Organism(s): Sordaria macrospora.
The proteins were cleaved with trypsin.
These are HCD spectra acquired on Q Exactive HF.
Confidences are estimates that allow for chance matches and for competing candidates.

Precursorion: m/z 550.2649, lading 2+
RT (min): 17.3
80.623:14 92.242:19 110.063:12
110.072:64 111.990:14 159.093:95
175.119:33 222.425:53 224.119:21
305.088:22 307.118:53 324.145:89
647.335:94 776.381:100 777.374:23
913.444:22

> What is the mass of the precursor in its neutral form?
It comes to 1098.515 Da, via (m/z − 1.00728) × 2.

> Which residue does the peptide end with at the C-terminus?
Arginine [R].

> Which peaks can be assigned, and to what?
776.38 [y6]; 159.09 [immonium W]; 647.34 [y5]; 324.15 [b2]; 110.07 [immonium H]; 175.12 [y1]; 913.44 [y7]

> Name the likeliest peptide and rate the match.
1) WHETELER - 99%

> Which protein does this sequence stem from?
MSC1 protein (SMACR_07332, A0A8S8ZCX6), residues 31 to 38.

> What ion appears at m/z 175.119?
The ion at m/z 175.119 is y1, corresponding to the last residue (R), charge 1+.

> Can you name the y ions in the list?
y1, y5, y6 and y7.

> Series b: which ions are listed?
b2.